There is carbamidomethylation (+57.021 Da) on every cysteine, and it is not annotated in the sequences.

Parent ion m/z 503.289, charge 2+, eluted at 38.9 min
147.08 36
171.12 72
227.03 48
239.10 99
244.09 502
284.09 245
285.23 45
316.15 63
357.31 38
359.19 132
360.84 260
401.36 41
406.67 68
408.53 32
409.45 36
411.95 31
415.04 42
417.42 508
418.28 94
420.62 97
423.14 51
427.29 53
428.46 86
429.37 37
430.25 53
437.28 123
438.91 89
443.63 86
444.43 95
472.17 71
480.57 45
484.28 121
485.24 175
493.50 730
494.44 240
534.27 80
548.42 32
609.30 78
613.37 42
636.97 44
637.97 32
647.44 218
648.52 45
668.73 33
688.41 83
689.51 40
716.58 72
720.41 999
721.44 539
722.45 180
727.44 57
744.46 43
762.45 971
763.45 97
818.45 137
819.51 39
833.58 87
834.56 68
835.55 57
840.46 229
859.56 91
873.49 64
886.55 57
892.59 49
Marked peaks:
* 147.08 = y1
* 244.09 = y2
* 359.19 = y3
* 472.17 = y4
* 609.30 = y5
* 892.59 = y8
* 171.12 = b2
* 284.09 = b3
* 534.27 = b5
* 647.44 = b6
* 762.45 = b7
* 859.56 = b8
* 227.03 = y2-NH3
* 818.45 = y7-NH3
* 744.46 = b7-H2O
* 648.52 = b6 iso1
* 763.45 = b7 iso1
* 819.51 = y7-NH3 iso1
Potential peptides:
#1 LGLIHIDPQ: firm
Calculated monoisotopic mass: 1004.5655 Da
Share of listed intensity explained: 32%
From protein: Amidohydrolase AmhX (amhX, P54983)
Position in protein: 205-213
Organism: Bacillus subtilis
Stretches of unproven order: none

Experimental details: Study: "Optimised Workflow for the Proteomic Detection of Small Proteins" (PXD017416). The analysed material came from Bacillus subtilis subsp. subtilis str. 168. Sample conditions: strain: 168 trp+; material: cells (intracellular proteins); extract: Lys-C digest; method: LTQ Orbitrap Elite, CID. The fragments were produced by CID. Fragment m/z values are accurate only to about 0.5.